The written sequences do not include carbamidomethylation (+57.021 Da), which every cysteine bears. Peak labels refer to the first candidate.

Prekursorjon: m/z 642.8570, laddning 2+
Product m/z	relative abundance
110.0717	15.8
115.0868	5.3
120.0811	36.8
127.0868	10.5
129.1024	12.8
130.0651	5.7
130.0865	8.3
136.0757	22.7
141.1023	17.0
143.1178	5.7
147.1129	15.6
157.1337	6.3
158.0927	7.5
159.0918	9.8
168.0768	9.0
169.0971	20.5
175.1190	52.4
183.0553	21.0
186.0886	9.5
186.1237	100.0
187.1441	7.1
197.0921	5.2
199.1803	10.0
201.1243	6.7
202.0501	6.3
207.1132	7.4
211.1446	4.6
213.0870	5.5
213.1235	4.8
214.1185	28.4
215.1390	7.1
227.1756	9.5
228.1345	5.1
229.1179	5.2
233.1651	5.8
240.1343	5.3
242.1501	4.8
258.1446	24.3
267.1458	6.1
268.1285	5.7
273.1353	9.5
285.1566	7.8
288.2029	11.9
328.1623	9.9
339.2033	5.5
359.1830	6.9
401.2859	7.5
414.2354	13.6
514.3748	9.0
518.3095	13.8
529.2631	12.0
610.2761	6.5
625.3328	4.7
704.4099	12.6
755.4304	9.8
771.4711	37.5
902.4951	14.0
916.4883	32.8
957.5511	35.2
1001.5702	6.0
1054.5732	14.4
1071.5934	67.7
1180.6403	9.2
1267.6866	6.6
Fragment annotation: y1+ +R = 175.1190; y2+ +L = 288.2029; y3+ +L = 401.2859; y4+ +L = 514.3748; y6+ +EQ = 771.4711; y7+ +W = 957.5511; y8+ +N = 1071.5934; b2+ +NV = 214.1185; b3+ +N = 328.1623; y1-NH3+ = 158.0927; y8-NH3+ = 1054.5732; b2-NH3+ = 197.0921; a2+ = 186.1237; int LL-CO = 199.1803; int LL = 227.1756; int QL = 242.1501; W immonium = 159.0918
Sequences that fit:
1. NVNWEQLLLR (prob. 99%)
PTMs: none | Chemical formula: C58H93N17O16 | Matched intensity: 46% | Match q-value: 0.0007

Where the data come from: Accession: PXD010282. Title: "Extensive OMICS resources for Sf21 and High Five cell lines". Organisms in this study: Spodoptera frugiperda and Trichoplusia ni. Proteolysis: trypsin. Fragments with a clear isotope pattern were recalculated as singly charged ions.